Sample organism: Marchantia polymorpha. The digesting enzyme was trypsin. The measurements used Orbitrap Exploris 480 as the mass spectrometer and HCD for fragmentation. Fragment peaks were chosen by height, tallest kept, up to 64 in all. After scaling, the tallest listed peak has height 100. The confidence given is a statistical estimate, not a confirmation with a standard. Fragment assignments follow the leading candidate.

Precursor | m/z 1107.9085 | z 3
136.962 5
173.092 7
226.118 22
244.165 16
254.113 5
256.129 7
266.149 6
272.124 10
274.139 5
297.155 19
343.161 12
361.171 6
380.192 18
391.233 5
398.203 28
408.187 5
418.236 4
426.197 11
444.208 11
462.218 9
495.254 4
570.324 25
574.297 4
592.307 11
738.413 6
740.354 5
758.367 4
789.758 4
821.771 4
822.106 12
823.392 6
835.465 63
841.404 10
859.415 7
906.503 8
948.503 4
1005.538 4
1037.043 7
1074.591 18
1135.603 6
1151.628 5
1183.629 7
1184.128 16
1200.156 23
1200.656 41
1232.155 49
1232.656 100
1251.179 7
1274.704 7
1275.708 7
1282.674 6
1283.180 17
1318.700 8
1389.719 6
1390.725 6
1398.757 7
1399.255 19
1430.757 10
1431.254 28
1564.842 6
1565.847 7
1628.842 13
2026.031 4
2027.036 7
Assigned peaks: y2+ +PK 244.165, y6+ 570.324, y8+ +PA 738.413, y9+ +P 835.465, y9++ 418.236, y10+ +A 906.503, y12+ +PA 1074.591, y14+ +SL 1274.704, y21++ 1037.043, y24++ +PPV 1183.629, y25++ +P 1232.155, y26++ +T 1282.674, y29++ +PQA 1430.757, b4+ 361.171, b5+ +T 462.218, b8+ +PQA 758.367, b9+ +T 859.415, y24-CH4SO++ 1151.628, y25-CH4SO++ 1200.156, y29-CH4SO++ 1398.757, b3-H2O+ 272.124, b4-H2O+ 343.161, b5-H2O+ 444.208, b8-H2O+ 740.354, b9-H2O+ 841.404, int(PAS) 256.129, int(APP) 266.149, int(TTA) 274.139, int(PQA) 297.155, int(PPPV) 391.233, int(ATPQ) 398.203, int(PQATP) 495.254, int(PQATPP) 592.307, y24++ isotope 1184.128, y25-CH4SO++ isotope 1200.656, y25++ isotope 1232.656, y14+ isotope 1275.708, y26++ isotope 1283.180, y29-CH4SO++ isotope 1399.255, y29++ isotope 1431.254
Hits:
* STTATPQATPPPVPSRPM[Oxidation]VDSLPAAPPAPASAPK (fairly high, 90%)
PTMs: oxidation on M18 | Monoisotopic mass: 3320.7075 Da | Organism: Marchantia polymorpha | Neutral mass: 3320.704 Da